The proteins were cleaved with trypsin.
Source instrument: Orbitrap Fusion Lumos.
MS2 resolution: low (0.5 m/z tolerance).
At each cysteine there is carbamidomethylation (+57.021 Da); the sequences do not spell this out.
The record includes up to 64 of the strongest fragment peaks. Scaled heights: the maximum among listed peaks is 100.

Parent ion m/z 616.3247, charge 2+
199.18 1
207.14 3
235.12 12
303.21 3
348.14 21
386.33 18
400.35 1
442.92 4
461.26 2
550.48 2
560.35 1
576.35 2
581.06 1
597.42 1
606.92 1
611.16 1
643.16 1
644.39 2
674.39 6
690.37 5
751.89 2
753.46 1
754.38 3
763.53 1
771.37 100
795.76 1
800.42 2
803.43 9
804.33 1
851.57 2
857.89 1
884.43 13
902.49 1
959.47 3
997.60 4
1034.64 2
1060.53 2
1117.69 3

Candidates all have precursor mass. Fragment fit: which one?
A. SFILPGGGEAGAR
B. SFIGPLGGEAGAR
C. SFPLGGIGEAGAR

Option A, SFILPGGGEAGAR.

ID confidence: firm
Peak labels:
- 207.14: a2
- 235.12: b2
- 303.21: y3
- 348.14: b3
- 386.33: y9++
- 442.92: y10++
- 674.39: y8
- 754.38: y9-NH3
- 771.37: y9
- 884.43: y10
- 997.60: y11